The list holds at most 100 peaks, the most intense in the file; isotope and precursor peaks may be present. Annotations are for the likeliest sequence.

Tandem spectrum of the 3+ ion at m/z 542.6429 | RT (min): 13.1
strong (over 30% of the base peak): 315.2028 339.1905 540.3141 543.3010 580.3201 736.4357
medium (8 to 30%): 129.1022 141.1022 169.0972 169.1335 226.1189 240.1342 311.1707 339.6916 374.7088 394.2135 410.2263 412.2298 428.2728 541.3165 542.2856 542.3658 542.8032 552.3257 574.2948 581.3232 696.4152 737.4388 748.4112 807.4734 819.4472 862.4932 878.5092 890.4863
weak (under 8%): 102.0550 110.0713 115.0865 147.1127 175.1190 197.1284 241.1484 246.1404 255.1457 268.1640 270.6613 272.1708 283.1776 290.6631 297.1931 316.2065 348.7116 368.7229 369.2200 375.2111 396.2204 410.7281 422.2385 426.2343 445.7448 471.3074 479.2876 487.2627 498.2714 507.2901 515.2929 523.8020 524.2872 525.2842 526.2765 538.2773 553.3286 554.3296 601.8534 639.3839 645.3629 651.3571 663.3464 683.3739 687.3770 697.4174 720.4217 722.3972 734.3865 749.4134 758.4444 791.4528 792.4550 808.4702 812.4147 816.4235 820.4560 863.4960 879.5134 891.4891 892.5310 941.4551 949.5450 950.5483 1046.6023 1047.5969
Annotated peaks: y1 +K 147.1127; y3 +PA 315.2028; y5 +PQ 540.3141; y5 2+ 270.6613; y6 +V 639.3839; y7 +P 736.4357; y7 2+ 368.7229; y8 +A 807.4734; y9 +A 878.5092; y10 +A 949.5450; y11 +P 1046.6023; y11 2+ 523.8020; y14 2+ +SPA 651.3571; b4 412.2298; b5 2+ +P 255.1457; b6 +A 580.3201; b6 2+ 290.6631; b7 2+ +P 339.1905; b8 +A 748.4112; b8 2+ 374.7088; b9 +A 819.4472; b9 2+ 410.2263; b10 +A 890.4863; b10 2+ 445.7448; y1-H2O 129.1022; y3-H2O 297.1931; y4-NH3 426.2343; y11-NH3 2+ 515.2929; b5-H2O 2+ 246.1404; a6 552.3257; a9 791.4528; a10 862.4932; int AP-CO 141.1022; int AP 169.0972; int PV-CO 169.1335; int PV 197.1284; int PQ 226.1189; int APA 240.1342; int APV 268.1640; int APAA 311.1707; int PVPQ 422.2385; int PAAAPV 507.2901; y3 iso1 316.2065; b7 2+ iso1 339.6916; b8 2+ iso1 375.2111; b9 2+ iso1 410.7281; y5 iso1 541.3165; a6 iso1 553.3286; b6 iso1 581.3232; y7 iso1 737.4388; b8 iso1 749.4134; a9 iso1 792.4550; y8 iso1 808.4702; b9 iso1 820.4560; a10 iso1 863.4960; y9 iso1 879.5134; b10 iso1 891.4891; y10 iso1 950.5483; y11 iso1 1047.5969
ID: RAPSPAPAAAPVPQPAK
Certainty: 99%
Modified residues: none | Calculated mass: 1624.9049 Da | Precursor mass error: +1.2 ppm | Bonds covered: 12 of 16 | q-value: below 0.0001 | Protein: Uncharacterized protein (Amuc_1485, B2UL34) | Residues: 271-287
Probably mixed in: KPVTAGEEELSTNPR (3+, m/z 543.28): y1 175.1190; y2 272.1708; y4 487.2627; b6 554.3296; y5 574.2948; b7 683.3739; y6 687.3770; b8 812.4147; y7 816.4235; b9 941.4551

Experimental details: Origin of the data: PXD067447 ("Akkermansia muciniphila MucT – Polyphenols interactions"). Species: Akkermansia muciniphila ATCC BAA-835. Experimental condition: strain: MucT (ATCC BAA-835); material: cells; medium: basal medium; treatment: vehicle control; time: 21 h. Protease for the digest: trypsin. Instrument used: Orbitrap Exploris 480. Fragmentation used: HCD.